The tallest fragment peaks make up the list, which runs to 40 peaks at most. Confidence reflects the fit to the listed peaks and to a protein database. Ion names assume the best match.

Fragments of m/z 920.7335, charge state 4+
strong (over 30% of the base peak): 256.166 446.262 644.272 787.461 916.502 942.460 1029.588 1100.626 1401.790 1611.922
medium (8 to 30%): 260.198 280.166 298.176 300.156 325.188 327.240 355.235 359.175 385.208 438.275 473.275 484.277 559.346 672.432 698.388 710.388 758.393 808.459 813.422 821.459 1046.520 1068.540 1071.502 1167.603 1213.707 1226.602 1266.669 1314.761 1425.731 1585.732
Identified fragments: 256.17 b(3); 260.20 y(2); 280.17 internal-PIS-18; 298.18 internal-PIS; 300.16 internal-AVE; 325.19 internal-PQV; 327.24 a(4); 355.24 b(4); 438.28 internal-PQVL; 446.26 y(4); 484.28 b(5); 559.35 y(5); 644.27 internal-PC[Carbamidomethyl]SALD; 672.43 y(6); 787.46 y(7); 808.46 b(8); 916.50 y(8); 1029.59 y(9); 1100.63 y(10); 1213.71 y(11); 1314.76 y(12); 1401.79 y(13); 1425.73 b(13); 1611.92 y(15)
Plausible peptides:
1) AIAVEPQVLLM[Oxidation]DEPC[Carbamidomethyl]SALDPISTLAIEDLIGELK | 99%
Monoisotopic mass: 3678.8988 Da
Matched intensity: 75%
Protein match: Phosphate import ATP-binding protein PstB (pstB, A0ABY3Z2T0)
Protein positions: 162-195
Taxon: Streptomyces rimosus
Observed mass: 3678.905 Da
Order not fixed by the main ion series: A1-A3, P6-V8, L9-E13, P14-D19, P20-I21, G31-E32, L33-K34

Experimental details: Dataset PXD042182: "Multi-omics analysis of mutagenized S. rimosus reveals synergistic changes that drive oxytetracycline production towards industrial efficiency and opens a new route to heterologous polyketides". Species sampled: Streptomyces rimosus subsp. rimosus. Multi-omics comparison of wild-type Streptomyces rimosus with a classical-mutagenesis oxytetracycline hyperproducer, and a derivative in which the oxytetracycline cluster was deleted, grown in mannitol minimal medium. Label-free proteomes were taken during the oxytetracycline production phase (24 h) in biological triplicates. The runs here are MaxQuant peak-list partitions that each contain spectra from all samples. Recorded for this sample: material: cells. The sample was digested using trypsin. MS instrument: Q Exactive HF. The peak lists were processed by MaxQuant, which moves fragments of known charge to their 1+ m/z.